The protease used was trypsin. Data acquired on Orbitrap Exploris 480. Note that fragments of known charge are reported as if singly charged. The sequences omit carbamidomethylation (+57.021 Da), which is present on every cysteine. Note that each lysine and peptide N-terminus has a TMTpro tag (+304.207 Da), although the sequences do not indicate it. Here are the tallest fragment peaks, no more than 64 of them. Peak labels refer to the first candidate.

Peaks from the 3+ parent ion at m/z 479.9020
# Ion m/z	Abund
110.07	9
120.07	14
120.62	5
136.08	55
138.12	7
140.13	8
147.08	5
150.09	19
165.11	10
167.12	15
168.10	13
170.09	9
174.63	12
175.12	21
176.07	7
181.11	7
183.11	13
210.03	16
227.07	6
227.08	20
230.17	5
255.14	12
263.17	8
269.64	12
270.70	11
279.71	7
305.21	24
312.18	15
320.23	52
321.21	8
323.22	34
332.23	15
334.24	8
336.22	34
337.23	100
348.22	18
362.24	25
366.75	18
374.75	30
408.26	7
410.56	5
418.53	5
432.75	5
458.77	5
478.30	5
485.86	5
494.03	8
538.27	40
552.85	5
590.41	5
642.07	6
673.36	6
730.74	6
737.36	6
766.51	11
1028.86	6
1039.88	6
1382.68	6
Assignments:
110.07 imm H
136.08 imm Y
175.12 y1+
269.64 y4++
305.21 whole tag
312.18 y2+
334.24 a1+
362.24 b1+
538.27 y4+
673.36 b5-CH4SO+
737.36 b5+
Candidate: GM[Oxidation]GGNYPEHR, probability 0.98
Elemental formula: C54[13C]7H93N17[15N]2O19S
Precursor error: +3.5 ppm
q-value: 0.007
Stretches of unproven order: M2-N5, P7-E8